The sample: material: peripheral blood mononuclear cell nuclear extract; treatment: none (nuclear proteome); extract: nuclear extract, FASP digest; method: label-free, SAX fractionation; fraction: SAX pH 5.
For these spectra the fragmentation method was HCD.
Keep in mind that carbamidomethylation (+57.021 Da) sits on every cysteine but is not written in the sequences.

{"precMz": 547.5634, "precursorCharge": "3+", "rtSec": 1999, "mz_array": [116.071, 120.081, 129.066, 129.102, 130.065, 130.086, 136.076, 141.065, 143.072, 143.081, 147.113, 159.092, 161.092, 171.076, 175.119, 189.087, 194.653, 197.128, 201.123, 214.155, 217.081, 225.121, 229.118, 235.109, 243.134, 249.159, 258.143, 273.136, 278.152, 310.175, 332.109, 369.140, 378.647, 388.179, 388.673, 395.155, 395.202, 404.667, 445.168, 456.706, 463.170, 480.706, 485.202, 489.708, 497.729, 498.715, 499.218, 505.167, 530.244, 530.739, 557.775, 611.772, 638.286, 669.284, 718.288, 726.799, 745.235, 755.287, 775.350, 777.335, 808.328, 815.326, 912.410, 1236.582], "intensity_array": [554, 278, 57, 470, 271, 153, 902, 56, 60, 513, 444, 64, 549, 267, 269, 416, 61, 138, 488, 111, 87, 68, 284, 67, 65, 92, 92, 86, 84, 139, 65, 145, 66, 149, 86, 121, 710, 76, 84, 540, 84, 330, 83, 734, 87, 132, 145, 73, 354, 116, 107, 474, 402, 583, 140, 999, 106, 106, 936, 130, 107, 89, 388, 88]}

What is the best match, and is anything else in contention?
  STDDYFHHQDGYR (high, 99%)

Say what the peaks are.
175.119 -> y1, 395.202 -> y3, 638.286 -> y5, 775.350 -> y6, 388.179 -> y6++, 912.410 -> y7, 456.706 -> y7++, 530.244 -> y8++, 611.772 -> y9++, 669.284 -> y10++, 726.799 -> y11++, 777.335 -> y12++, 189.087 -> b2, 718.288 -> y11-NH3++, 171.076 -> b2-H2O, 161.092 -> a2, 217.081 -> int TD, 332.109 -> int TDD, 120.081 -> Imm-F, 136.076 -> Imm-Y

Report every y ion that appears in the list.
y1, y3, y5, y6, y7, y8, y9, y10, y11 and y12.

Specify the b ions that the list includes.
b2.

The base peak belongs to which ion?
m/z 726.799 is y11++: the last 11 residues (DDYFHHQDGYR), charge 2+.